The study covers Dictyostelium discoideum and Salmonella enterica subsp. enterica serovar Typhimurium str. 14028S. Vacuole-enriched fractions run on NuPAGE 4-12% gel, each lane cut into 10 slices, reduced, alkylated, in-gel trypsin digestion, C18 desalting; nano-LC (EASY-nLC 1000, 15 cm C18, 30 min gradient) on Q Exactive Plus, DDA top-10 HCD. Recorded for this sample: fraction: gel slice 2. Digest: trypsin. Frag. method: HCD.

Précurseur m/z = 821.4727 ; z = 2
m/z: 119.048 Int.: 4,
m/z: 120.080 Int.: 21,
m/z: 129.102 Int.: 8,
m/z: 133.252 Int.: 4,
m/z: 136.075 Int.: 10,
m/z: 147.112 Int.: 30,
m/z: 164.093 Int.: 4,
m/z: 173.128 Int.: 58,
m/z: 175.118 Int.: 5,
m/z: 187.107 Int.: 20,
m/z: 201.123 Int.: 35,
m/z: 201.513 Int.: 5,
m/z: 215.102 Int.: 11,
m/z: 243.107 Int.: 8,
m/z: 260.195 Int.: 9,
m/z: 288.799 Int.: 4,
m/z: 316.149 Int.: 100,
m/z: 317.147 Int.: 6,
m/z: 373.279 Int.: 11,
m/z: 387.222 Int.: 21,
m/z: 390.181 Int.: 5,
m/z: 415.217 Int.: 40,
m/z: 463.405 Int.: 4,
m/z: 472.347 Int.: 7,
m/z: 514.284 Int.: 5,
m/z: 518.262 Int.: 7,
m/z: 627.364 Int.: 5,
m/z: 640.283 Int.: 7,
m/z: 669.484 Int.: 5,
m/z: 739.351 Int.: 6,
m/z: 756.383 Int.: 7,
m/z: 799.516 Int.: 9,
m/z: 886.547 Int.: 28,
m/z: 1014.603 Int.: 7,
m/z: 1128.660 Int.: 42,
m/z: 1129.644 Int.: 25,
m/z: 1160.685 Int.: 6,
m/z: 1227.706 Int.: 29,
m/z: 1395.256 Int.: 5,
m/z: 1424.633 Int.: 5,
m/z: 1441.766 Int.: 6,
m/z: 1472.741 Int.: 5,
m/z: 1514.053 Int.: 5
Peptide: SIDVVNQSDLVVLIK
Confidence in the match: 99%
Not ruled out: -
Formula: C73H128N18O24 | Calculated monoisotopic mass: 1640.9349 Da | Explained intensity: 70% | Backbone bonds with an ion: 10 of 14 | Protein: von Willebrand factor A domain-containing protein DDB_G0286969 (DDB_G0286969, C7G046) | Position in protein: 294-308 | Observed mass: 1640.931 Da | Order not fixed by the main ion series: S1-I2, N6-Q7, D9-V11
Peak labels: 129.102: y1-H2O, 147.112: y1, 173.128: a2, 187.107: internal-DV-CO, 201.123: b2, 215.102: internal-DV, 243.107: internal-NQ, 260.195: y2, 316.149: b3, 373.279: y3, 387.222: a4, 415.217: b4, 472.347: y4, 514.284: b5, 739.351: b7-NH3, 756.383: b7, 799.516: y7, 886.547: y8, 1128.660: y10